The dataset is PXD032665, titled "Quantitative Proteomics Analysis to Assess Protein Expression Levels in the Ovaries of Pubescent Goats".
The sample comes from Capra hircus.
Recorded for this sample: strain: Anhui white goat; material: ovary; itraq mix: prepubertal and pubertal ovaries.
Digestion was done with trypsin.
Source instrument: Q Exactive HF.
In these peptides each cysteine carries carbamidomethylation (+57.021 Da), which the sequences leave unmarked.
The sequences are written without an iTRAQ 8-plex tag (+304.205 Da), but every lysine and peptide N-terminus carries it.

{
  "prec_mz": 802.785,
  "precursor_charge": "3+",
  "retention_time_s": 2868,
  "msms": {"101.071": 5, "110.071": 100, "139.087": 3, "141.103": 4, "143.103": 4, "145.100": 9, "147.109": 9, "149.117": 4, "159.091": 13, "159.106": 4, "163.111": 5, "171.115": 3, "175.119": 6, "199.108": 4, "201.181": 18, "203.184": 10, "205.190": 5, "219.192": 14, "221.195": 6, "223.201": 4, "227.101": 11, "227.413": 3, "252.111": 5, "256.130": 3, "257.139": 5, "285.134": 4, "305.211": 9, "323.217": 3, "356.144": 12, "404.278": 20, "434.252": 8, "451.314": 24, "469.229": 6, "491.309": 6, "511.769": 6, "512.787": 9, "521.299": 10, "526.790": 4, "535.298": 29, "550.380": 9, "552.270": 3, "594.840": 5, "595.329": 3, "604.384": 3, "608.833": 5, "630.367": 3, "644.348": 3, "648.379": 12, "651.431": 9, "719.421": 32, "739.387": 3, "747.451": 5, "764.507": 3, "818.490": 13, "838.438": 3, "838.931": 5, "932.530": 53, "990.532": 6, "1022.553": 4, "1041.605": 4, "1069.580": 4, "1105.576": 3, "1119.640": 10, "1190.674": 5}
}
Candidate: VSLDVNHFAPEELTVK, probability 99%
PTMs: only the fixed ones
Elemental formula: C95[13C]14H176N26[15N]2O32
Share of listed intensity explained: 61%
Bonds covered: 13 of 15
Peak labels:
110.071	imm H
932.530	b6
719.421	b4
535.298	b7++
451.314	y1
404.278	b1
818.490	b5
356.144	internal-PEE
227.101	internal-PE
1119.640	y7
305.211	intact tag
550.380	y2
651.431	y3
491.309	b2
608.833	b8++
257.139	internal-HF-CO
1190.674	y8
285.134	internal-HF
526.790	b7-NH3++
1069.580	b7
199.108	internal-PE-CO
644.348	b9++
604.384	b3
764.507	y4